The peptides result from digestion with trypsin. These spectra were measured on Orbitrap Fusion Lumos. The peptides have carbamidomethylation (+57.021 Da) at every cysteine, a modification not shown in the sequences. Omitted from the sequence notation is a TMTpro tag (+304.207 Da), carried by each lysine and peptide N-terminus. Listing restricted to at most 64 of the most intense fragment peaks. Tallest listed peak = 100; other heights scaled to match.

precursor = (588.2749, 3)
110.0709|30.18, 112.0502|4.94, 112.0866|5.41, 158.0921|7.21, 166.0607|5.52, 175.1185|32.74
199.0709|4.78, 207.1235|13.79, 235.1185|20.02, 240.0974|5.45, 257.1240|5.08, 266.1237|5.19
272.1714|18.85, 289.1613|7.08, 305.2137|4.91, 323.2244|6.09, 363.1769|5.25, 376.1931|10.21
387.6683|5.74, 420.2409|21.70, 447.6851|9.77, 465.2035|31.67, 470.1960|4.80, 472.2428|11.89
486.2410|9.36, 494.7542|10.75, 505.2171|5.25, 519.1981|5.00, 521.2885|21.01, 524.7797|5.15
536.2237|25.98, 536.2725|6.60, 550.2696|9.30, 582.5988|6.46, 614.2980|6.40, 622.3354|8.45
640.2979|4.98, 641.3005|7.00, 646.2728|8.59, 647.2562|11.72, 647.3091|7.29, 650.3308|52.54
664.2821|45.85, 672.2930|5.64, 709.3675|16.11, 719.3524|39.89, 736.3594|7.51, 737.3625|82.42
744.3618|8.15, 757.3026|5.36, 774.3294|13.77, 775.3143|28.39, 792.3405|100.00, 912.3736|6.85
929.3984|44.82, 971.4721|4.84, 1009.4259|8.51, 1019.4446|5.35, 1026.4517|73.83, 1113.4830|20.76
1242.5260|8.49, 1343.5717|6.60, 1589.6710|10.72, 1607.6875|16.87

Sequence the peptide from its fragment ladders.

The precursor m/z of 588.2749 at charge 3+ translates to a neutral mass of 1761.803 Da.

y fragments, read from the C-terminus, starting with one water and one proton (19.018):
y1 175.1185: +156.1007 = R
y2 289.1613: +114.0428 = N
y3 376.1931: +87.0318 = S
y4 536.2237: +160.0306 = C(+57.02)
y5 664.2821: +128.0584 = Q
y6 792.3405: +128.0584 = Q
y7 929.3984: +137.0579 = H
y8 1026.4517: +97.0533 = P
y9 1113.4830: +87.0313 = S
y10 1242.5260: +129.0430 = E
y11 1343.5717: +101.0457 = T
Subtract the last y ion from the whole peptide (MH+): 419.24 = D with the terminal +304.21

Stepping through the b ions from the N-terminus, beginning from a proton (1.007):
b1 420.2409: +419.2336 = D with the terminal +304.21
b2 521.2885: +101.0476 = T
b3 650.3308: +129.0423 = E
b4 737.3625: +87.0317 = S
b6 971.4721: +234.1096 = a gap that fits A + Y, or F + S, or H + P (order open)

The spectrum matches DTESPHQQCSNR, whose calculated mass is 1761.803 Da.

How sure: 99%
Peak labels: y1 = 175.1185 | y2 = 289.1613 | y3 = 376.1931 | y4 = 536.2237 | y5 = 664.2821 | y6 = 792.3405 | y7 = 929.3984 | y7^2 = 465.2035 | y8 = 1026.4517 | y9 = 1113.4830 | y10 = 1242.5260 | y11 = 1343.5717 | y11^2 = 672.2930 | b1 = 420.2409 | b2 = 521.2885 | b3 = 650.3308 | b4 = 737.3625 | b6 = 971.4721 | b6^2 = 486.2410 | b7^2 = 550.2696 | b8^2 = 614.2980 | y1-NH3 = 158.0921 | y4-NH3 = 519.1981 | y5-H2O = 646.2728 | y5-NH3 = 647.2562 | y6-H2O = 774.3294 | y6-NH3 = 775.3143 | y6-H2O^2 = 387.6683 | y7-NH3 = 912.3736 | y8-NH3 = 1009.4259 | y8-NH3^2 = 505.2171 | b4-H2O = 719.3524 | a3 = 622.3354 | a4 = 709.3675 | prec-NH3^3 = 582.5988 | internal PH-CO = 207.1235 | internal PH = 235.1185 | internal QQ = 257.1240 | internal HQ = 266.1237 | internal PHQ = 363.1769 | immonium H = 110.0709 | immonium R-NH3 = 112.0866 | cleaved tag = 305.2137